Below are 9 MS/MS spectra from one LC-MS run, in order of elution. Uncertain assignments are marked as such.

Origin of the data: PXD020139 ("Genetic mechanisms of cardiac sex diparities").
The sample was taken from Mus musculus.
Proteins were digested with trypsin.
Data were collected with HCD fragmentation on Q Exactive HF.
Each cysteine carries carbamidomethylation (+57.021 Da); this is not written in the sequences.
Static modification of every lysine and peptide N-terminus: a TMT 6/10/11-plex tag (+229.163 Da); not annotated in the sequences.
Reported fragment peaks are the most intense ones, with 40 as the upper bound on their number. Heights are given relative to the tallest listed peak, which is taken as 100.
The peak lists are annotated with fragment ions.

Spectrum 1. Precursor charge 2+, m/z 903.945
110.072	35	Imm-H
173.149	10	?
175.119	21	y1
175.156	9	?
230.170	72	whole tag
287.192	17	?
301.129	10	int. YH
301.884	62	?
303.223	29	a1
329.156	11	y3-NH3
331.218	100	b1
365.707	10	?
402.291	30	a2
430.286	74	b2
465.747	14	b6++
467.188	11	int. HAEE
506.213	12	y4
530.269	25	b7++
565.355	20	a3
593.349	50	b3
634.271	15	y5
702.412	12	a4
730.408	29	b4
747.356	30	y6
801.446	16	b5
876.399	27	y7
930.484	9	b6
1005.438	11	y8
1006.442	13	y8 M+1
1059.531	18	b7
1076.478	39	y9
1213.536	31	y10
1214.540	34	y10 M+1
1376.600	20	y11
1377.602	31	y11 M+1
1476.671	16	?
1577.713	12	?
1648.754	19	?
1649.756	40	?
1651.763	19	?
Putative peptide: TVYHAEEIQCNGR as its M+1 isotope
Estimated probability: 99%
Close rivals: none found
Matched intensity: 80%; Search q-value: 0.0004

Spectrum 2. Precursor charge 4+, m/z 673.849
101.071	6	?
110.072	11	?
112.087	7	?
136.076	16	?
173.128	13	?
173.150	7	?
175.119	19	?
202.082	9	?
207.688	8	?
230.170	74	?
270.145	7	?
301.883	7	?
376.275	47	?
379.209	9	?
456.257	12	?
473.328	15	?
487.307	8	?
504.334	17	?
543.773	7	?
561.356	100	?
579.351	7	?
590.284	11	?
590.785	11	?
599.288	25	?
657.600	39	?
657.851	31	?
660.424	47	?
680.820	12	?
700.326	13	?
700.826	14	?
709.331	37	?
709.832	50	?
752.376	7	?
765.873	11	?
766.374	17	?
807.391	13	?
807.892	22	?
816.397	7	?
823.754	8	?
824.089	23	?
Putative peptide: unassigned

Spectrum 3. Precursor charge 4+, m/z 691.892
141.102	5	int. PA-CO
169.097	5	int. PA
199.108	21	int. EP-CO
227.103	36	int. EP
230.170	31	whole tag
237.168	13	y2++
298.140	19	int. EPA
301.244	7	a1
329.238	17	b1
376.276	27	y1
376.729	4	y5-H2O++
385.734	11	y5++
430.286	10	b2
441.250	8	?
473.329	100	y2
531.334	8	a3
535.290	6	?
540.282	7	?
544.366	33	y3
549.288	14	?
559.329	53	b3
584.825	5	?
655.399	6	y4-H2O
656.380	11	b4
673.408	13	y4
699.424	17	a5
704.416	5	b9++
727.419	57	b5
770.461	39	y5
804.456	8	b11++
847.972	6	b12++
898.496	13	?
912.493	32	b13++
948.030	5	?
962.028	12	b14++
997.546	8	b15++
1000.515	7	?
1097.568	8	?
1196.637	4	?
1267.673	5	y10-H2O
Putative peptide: VTEPAPPEKAESEVAPEAPK as its M+1 isotope
Estimated probability: 99%
Close rivals: none found
Matched intensity: 89%; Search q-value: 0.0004

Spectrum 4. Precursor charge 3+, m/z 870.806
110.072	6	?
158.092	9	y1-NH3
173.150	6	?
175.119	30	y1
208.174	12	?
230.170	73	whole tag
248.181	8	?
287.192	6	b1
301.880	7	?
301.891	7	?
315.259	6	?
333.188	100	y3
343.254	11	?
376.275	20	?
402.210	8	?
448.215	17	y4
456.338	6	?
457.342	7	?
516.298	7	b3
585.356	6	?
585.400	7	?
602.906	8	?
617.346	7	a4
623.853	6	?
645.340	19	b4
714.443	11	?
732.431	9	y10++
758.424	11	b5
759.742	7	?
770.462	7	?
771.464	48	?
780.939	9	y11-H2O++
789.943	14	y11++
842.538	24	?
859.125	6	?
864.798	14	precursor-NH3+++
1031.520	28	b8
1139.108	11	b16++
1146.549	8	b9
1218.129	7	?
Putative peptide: GTQEITGDDRFELIKDGTR as its M+1 isotope
Estimated probability: 99%
Close rivals: none found
Matched intensity: 61%; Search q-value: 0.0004

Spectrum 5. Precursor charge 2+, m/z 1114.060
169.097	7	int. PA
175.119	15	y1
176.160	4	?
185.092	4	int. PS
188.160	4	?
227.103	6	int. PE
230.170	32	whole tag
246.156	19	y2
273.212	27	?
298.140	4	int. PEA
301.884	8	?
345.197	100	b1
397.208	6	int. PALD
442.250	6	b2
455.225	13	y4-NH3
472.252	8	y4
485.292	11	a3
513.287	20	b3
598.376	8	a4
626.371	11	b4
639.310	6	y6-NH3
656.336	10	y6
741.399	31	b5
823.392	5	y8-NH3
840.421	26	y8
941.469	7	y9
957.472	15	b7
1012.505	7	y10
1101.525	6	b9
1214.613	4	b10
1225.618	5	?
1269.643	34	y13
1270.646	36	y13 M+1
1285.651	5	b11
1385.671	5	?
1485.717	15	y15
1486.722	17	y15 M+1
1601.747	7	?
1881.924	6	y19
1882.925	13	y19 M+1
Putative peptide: DPALDTN[Deamidated]GSLATPSPSPEAR as its M+1 isotope
Estimated probability: 90%
Close rivals: none found
Matched intensity: 90%

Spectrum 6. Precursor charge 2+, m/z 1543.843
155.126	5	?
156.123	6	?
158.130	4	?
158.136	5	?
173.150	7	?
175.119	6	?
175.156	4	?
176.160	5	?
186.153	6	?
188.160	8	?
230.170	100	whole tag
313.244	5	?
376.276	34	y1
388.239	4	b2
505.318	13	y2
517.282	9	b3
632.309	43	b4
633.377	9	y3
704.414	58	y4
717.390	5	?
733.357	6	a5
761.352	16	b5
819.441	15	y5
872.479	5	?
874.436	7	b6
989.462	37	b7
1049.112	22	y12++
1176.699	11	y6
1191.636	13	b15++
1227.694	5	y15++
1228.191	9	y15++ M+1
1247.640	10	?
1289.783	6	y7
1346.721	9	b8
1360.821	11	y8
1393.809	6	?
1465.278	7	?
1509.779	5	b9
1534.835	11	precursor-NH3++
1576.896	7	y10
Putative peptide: GTEDELDKYSEALKDAQEK as its M+1 isotope
Estimated probability: 99%
Close rivals: none found
Matched intensity: 83%; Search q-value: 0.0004

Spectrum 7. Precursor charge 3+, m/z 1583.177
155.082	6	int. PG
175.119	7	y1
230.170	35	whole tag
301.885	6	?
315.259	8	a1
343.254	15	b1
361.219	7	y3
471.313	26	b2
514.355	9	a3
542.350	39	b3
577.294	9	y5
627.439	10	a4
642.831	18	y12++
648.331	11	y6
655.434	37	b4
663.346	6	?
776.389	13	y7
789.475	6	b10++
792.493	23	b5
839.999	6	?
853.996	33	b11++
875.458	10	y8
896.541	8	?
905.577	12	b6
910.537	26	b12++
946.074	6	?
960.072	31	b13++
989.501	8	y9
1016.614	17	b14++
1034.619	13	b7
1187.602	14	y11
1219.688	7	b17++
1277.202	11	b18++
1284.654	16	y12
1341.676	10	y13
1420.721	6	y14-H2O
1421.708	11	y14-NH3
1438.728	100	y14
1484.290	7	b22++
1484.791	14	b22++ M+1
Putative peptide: LQAIHLEGEKEIVIYQDDLEGDVQIPGPPTNVQASEVSR as its M+2 isotope
Estimated probability: 98%
Close rivals: none found
Matched intensity: 95%; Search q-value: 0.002

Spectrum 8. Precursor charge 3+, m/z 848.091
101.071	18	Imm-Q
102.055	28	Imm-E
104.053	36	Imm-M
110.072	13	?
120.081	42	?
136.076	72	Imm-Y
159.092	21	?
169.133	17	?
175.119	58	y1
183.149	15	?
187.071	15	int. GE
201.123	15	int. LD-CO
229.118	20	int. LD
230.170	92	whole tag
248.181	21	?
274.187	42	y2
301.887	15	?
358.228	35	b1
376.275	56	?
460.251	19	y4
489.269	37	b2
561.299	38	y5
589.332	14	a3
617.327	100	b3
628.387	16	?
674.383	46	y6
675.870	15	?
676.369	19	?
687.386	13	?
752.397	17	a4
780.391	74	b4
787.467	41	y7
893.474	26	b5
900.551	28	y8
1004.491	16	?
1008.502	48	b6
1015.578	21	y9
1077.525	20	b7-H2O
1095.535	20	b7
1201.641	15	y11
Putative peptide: QMQYLDSMNGEDLLLTGEVR as its M+1 isotope
Estimated probability: 98%
Close rivals: none found
Matched intensity: 78%; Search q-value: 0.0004

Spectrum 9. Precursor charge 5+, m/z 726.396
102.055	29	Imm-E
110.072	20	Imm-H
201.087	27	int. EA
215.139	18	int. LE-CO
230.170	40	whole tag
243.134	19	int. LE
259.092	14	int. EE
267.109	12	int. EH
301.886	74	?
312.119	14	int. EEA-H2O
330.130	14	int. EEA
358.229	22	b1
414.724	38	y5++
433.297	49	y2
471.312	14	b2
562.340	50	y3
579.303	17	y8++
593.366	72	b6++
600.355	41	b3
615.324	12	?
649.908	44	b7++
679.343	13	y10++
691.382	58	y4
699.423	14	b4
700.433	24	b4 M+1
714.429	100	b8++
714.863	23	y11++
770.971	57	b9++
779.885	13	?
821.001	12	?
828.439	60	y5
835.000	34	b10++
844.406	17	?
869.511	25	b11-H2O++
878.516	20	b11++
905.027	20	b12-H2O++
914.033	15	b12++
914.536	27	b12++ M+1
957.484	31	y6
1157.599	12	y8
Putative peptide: QLEVEKLELQSALEEAEASLEHEEGK as its M+2 isotope
Estimated probability: 99%
Close rivals: none found
Matched intensity: 89%; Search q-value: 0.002